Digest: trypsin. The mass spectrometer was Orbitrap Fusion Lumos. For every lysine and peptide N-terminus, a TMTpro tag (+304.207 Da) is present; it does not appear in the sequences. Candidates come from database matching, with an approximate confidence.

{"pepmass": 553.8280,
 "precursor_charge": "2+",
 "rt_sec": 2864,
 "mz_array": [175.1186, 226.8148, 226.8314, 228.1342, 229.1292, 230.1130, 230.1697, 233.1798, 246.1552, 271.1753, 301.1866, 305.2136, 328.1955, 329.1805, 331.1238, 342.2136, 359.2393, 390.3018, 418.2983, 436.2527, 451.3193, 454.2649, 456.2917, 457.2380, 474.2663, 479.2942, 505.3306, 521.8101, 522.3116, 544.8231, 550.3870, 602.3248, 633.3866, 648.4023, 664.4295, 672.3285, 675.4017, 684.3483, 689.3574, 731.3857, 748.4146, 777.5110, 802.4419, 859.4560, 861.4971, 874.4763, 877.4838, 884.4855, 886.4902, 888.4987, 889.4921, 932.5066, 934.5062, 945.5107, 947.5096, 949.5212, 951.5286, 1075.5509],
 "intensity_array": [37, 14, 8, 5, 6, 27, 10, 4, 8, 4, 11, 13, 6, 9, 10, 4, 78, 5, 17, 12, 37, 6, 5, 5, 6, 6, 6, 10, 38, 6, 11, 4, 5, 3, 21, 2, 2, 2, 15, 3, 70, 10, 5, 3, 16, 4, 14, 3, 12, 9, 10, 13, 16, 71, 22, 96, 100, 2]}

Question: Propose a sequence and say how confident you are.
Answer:
1. LSQDLAR - 99%

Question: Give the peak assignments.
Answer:
y1	175.1186
y2-NH3	229.1292
y2	246.1552
tag ion	305.2136
SQD internal	331.1238
y3-NH3	342.2136
y3	359.2393
a1	390.3018
b1	418.2983
y4-NH3	457.2380
y4	474.2663
b2	505.3306
precursor-H2O(2+)	544.8231
y5	602.3248
b3	633.3866
y6-NH3	672.3285
y6	689.3574
b4-NH3	731.3857
b4	748.4146
b5	861.4971

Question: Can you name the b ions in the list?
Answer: b1, b2, b3, b4 and b5.

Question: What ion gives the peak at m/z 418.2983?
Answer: m/z 418.2983 is labelled b1, which refers to the first residue (L), charge 1+.

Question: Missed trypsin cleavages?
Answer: Missed cleavages: none.